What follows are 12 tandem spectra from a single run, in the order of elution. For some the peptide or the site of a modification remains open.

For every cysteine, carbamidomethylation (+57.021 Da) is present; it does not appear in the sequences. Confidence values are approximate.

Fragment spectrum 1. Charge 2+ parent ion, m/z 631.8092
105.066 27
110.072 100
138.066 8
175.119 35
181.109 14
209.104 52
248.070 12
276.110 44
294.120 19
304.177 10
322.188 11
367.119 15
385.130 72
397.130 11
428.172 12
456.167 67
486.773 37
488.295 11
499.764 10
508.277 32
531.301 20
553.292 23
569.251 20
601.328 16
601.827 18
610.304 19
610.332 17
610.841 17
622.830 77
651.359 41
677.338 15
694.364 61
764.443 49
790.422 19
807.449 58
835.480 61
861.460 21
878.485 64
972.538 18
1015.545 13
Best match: SCHAIYANK[+43.0058]R
Certainty: 75%
Peak annotations: 110.072 imm(H), 385.130 b3, 456.167 b4, 878.485 y7, 694.364 y5, 807.449 y6, 209.104 internal HA, 175.119 y1, 508.277 y8^2, 861.460 y7-NH3, 531.301 y4, 569.251 b5, 790.422 y6-NH3, 677.338 y5-NH3, 367.119 b3-H2O, 181.109 internal HA-CO, 1015.545 y8, 428.172 a4, 248.070 b2, 322.188 internal HAI, 499.764 y8-NH3^2

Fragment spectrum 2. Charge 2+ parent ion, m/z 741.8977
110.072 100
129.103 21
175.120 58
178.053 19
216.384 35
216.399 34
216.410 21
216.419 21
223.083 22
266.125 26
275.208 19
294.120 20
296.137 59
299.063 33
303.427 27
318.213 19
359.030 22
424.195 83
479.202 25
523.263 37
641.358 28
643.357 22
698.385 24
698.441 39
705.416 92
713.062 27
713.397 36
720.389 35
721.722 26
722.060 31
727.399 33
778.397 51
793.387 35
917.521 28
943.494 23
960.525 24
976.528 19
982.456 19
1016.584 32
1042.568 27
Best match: ASHQVAGTLYHK[+43.0058]K
Certainty: 35%
Peak annotations: 110.072 imm(H), 424.195 b4, 296.137 b3, 523.263 b5, 1042.568 y9-NH3, 960.525 y8, 943.494 y8-NH3, 129.103 y1-H2O, 318.213 y2

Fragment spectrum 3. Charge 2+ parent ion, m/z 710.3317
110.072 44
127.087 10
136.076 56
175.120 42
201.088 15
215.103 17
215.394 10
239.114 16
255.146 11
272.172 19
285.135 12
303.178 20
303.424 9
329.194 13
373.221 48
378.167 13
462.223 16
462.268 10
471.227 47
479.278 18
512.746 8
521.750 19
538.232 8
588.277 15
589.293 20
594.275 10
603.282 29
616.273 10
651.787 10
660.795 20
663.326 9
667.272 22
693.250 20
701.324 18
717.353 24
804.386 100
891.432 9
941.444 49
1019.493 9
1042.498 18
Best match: VDYTHSQTDTPR
Certainty: 99%
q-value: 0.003 | Peptide ends: one end was not made by the enzyme
Peak annotations: 804.386 y7, 136.076 imm(Y), 941.444 y8, 373.221 y3, 471.227 y8^2, 110.072 imm(H), 175.120 y1, 603.282 y10^2, 717.353 y6, 589.293 y5, 660.795 y11^2, 272.172 y2, 521.750 y9^2, 701.324 parent-H2O^2, 1042.498 y9, 215.103 b2, 239.114 internal TH, 462.223 y8-H2O^2, 588.277 a5, 378.167 b3, 255.146 y2-NH3, 594.275 y10-H2O^2, 616.273 b5, 651.787 y11-H2O^2, 512.746 y9-H2O^2

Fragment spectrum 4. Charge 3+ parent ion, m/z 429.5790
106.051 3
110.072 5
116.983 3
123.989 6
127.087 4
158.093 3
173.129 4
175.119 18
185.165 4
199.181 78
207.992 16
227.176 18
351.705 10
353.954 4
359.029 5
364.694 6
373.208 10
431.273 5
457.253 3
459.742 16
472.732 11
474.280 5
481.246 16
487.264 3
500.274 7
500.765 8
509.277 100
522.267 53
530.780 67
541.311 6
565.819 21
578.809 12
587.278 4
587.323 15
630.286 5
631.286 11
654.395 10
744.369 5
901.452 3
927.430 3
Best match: LIVTDRDGK[+43.0058]AR
Certainty: 80%
Peak annotations: 199.181 a2, 530.780 y9^2, 522.267 y9-NH3^2, 175.119 y1, 227.176 b2, 481.246 y8^2, 587.323 y10^2, 578.809 y10-NH3^2, 472.732 y8-NH3^2, 373.208 y6^2, 364.694 y6-NH3^2, 474.280 y4, 457.253 y4-NH3, 158.093 y1-NH3

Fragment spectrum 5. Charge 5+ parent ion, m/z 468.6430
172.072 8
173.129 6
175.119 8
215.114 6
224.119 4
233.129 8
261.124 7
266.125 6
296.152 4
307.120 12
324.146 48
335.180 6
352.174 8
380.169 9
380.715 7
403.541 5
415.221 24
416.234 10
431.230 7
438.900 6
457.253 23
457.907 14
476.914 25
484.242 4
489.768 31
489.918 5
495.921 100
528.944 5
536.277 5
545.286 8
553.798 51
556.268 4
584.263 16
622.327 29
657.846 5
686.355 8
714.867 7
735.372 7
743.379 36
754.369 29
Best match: WHPYIGVGGGAHQFAFRPGGAR as its M+1 isotope
Certainty: 99%
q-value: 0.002
Peak annotations: 495.921 y15^3, 553.798 y10^2, 324.146 b2, 743.379 y15^2, 489.768 y9^2, 622.327 y11^2, 754.369 b6, 476.914 y14^3, 415.221 y11^3, 457.253 y5, 584.263 b4, 457.907 y13^3, 416.234 y8^2, 233.129 internal PY-CO, 175.119 y1, 545.286 y10-NH3^2, 172.072 internal GGG, 686.355 y13^2, 261.124 internal PY, 380.715 y7^2, 431.230 internal PYIG, 714.867 y14^2, 438.900 y12^3, 266.125 internal HQ, 657.846 y12^2, 528.944 y16^3, 484.242 b9^2, 296.152 a2, 556.268 a4

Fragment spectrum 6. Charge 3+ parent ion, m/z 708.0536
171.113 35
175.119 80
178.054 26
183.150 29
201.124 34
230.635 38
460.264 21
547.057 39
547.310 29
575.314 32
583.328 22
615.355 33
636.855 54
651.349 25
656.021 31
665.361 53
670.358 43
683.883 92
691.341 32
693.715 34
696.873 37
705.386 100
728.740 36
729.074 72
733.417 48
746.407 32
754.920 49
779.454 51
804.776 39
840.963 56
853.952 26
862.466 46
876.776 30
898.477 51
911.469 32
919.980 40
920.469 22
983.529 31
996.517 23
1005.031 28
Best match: IGLDSQVHGSVAK[+43.0058]VIDRER
Certainty: 75%
Peak annotations: 705.386 y12^2, 175.119 y1, 636.855 y11^2, 754.920 y13^2, 862.466 y15^2, 670.358 y18^3, 919.980 y16^2, 230.635 y3^2, 696.873 y12-NH3^2, 171.113 b2, 911.469 y16-NH3^2, 746.407 y13-NH3^2, 1005.031 y18^2, 853.952 y15-NH3^2, 651.349 y17^3, 996.517 y18-NH3^2, 460.264 y3

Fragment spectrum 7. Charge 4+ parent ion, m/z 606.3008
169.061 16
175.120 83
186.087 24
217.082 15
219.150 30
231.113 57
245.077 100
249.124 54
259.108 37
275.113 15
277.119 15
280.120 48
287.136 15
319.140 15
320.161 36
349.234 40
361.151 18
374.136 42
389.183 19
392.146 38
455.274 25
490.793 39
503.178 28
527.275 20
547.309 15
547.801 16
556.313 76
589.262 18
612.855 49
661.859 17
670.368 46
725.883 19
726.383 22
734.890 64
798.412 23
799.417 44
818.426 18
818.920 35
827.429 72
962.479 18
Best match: EFDEFVGQEDIMAPDRPLRR as its M+2 isotope
Certainty: 99%
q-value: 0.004
Peak annotations: 245.077 internal DE, 175.120 y1, 556.313 y9^2, 827.429 y14^2, 734.890 y12^2, 249.124 a2, 612.855 y10^2, 670.368 y11^2, 374.136 b3-H2O, 349.234 y5^2, 490.793 y8^2, 392.146 b3, 259.108 b2-H2O, 818.920 y14-NH3^2, 503.178 b4-H2O, 455.274 y7^2, 186.087 internal GQ, 726.383 y12-NH3^2, 725.883 y12-H2O^2, 818.426 y14-H2O^2, 661.859 y11-NH3^2, 547.801 y9-NH3^2, 547.309 y9-H2O^2, 217.082 internal DE-CO, 277.119 b2

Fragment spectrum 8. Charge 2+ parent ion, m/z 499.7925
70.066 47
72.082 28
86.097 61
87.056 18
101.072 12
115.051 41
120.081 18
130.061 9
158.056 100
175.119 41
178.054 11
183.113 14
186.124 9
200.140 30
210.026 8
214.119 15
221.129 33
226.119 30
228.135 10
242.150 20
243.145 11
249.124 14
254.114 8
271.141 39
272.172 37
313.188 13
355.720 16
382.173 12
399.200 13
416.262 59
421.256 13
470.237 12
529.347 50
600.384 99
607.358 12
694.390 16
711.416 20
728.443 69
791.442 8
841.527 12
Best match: [+43.0058]-NIQALGAIR
Certainty: 85%
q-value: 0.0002
Peak annotations: 158.056 b1, 600.384 y6, 728.443 y7, 86.097 imm(L/I), 416.262 y4, 529.347 y5, 175.119 y1, 271.141 b2, 242.150 internal IQ, 711.416 y7-NH3, 87.056 imm(N), 313.188 internal IQA, 399.200 b3, 841.527 y8, 101.072 imm(Q), 470.237 b4, 382.173 b3-NH3, 243.145 a2, 130.061 a1, 254.114 b2-NH3

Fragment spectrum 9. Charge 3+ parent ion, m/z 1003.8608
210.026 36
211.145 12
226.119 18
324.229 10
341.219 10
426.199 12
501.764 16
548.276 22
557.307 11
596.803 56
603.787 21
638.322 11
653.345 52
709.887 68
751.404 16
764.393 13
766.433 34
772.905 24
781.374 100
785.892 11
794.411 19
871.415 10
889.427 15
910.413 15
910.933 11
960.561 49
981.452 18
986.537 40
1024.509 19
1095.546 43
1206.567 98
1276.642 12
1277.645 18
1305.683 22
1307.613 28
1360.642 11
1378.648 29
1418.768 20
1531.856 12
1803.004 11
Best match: SLEARPPSADAPILLVATPQAEPGYDTTK as its M+1 isotope
Certainty: 99%
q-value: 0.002
Peak annotations: 781.374 y7, 1206.567 y11, 709.887 b14^2, 596.803 b12^2, 653.345 b13^2, 1095.546 b11, 766.433 b15^2, 1378.648 y13, 1307.613 y12, 1305.683 b13, 548.276 b11^2, 603.787 y11^2, 1418.768 b14, 1024.509 b10, 981.452 y9, 226.119 internal PQ, 910.413 y8, 426.199 internal PQAE, 211.145 internal PI, 1531.856 b15, 1360.642 y13-H2O, 557.307 b5, 1803.004 b18, 324.229 internal PIL

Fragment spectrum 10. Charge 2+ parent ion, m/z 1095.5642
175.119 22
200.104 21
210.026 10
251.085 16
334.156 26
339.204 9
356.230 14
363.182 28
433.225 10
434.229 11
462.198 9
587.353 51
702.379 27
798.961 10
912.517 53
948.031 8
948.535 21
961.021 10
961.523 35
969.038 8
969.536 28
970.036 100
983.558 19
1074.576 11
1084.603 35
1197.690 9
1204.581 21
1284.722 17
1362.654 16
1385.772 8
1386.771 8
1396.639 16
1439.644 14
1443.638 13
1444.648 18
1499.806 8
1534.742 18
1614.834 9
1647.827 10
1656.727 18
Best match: AQFDLDNTSITAPIN[+0.9840]GLIER as its M+1 isotope
Certainty: 45%
Peak annotations: 912.517 y8, 587.353 y5, 1084.603 y10, 702.379 y6, 175.119 y1, 200.104 b2, 983.558 y9, 1284.722 y12, 1614.834 y15, 1197.690 y11, 462.198 b4, 1386.771 y13 M+1, 1385.772 y13, 1499.806 y14

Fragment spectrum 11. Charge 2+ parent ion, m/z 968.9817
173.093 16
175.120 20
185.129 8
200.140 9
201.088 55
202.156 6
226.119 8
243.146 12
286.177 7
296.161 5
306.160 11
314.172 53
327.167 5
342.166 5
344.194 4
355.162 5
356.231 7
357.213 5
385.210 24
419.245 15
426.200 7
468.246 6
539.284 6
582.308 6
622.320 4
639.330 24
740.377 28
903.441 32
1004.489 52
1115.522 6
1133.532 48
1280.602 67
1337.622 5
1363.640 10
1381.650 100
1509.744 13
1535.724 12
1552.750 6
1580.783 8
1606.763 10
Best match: AEIAK[+43.0058]TFETYTGYLMR
Certainty: 90%
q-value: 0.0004
Peak annotations: 1381.650 y11, 1280.602 y10, 201.088 b2, 314.172 b3, 1004.489 y8, 1133.532 y9, 903.441 y7, 740.377 y6, 385.210 b4, 639.330 y5, 175.120 y1, 173.093 a2, 419.245 y3, 1535.724 y12-NH3, 243.146 internal AK[+43.0058], 306.160 y2, 1363.640 y11-H2O, 1606.763 y13-NH3, 185.129 internal IA, 356.231 internal IAK[+43.0058], 286.177 a3, 582.308 y4, 1115.522 y9-H2O, 539.284 b5-NH3, 1552.750 y12, 357.213 a4, 296.161 b3-H2O, 344.194 internal AK[+43.0058]T

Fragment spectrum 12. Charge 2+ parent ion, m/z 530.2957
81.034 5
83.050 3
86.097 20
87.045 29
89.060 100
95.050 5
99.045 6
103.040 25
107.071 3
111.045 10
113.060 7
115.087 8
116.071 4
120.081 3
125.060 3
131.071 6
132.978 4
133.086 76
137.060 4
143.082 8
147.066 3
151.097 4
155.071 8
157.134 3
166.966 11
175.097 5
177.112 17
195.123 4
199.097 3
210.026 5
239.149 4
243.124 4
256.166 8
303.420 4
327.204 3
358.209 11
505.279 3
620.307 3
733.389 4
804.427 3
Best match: [+43.0058]-VLAIDFPGGK
Certainty: 75%
Peak annotations: 86.097 imm(L/I), 358.209 y4, 256.166 b2, 143.082 b1, 115.087 a1, 733.389 y7, 120.081 imm(F), 327.204 b3, 620.307 y6, 505.279 y5, 804.427 y8

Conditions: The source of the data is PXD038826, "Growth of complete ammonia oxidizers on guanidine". This sample is of Candidatus Nitrospira inopinata origin. The protease used was trypsin. For these measurements the instrument was Q Exactive HF and fragmentation was done by HCD.